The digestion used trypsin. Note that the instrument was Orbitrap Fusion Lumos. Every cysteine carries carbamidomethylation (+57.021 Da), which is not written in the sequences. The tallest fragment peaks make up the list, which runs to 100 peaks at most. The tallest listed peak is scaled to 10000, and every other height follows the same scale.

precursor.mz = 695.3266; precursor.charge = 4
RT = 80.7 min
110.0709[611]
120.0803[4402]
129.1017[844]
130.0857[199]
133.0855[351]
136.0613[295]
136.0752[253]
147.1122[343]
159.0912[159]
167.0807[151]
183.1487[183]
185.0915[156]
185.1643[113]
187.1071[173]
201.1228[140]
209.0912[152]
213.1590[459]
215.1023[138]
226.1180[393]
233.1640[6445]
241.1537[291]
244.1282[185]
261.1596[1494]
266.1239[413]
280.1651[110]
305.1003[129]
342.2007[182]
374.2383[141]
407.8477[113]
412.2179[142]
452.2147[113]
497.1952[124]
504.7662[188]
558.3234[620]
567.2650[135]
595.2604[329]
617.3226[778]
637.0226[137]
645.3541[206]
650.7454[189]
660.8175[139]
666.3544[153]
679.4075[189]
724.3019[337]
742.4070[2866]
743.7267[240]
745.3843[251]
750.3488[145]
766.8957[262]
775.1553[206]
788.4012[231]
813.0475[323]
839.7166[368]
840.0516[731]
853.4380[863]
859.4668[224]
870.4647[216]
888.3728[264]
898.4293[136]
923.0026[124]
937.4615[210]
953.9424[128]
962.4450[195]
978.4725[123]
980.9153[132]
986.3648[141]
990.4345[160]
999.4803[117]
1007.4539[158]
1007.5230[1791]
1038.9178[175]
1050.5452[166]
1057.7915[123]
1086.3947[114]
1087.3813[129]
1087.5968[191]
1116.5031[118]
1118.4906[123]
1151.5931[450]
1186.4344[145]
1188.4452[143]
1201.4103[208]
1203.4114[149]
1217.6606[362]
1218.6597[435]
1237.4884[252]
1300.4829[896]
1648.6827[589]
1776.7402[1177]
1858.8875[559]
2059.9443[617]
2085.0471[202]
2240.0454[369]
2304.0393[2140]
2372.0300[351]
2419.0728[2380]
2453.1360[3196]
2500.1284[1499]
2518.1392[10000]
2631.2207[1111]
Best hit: FIVDGWHEM[Oxidation]DAENPLHQPSPSLNK at M+1 (prob. 0.45) or FIVDGWHEM[Oxidation]DAEN[Deamidated]PLHQPSPSLNK (prob. 0.10)
A deamidated peptide is hard to tell from a heavier isotope of the unmodified one.
Observed mass: 2777.277 Da (M+1 peak)
Explained peaks (first sequence): [(110.0709, "imm. H"), (120.0803, "imm. F"), (129.1017, "y1-H2O"), (130.0857, "y1-NH3"), (147.1122, "y1"), (159.0912, "imm. W"), (233.1640, "a2"), (244.1282, "y2-NH3"), (261.1596, "b2"), (374.2383, "y3"), (412.2179, "int PSLN"), (558.3234, "y5"), (645.3541, "y6"), (666.3544, "y12++"), (742.4070, "y7"), (839.7166, "b22+++"), (840.0516, "b22+++ 13C"), (853.4380, "y8-NH3"), (870.4647, "y8"), (1007.5230, "y9"), (1217.6606, "y11"), (1218.6597, "y11 13C"), (1858.8875, "y17-CH4SO"), (2059.9443, "y18"), (2453.1360, "y22-CH4SO"), (2500.1284, "b22-NH3")]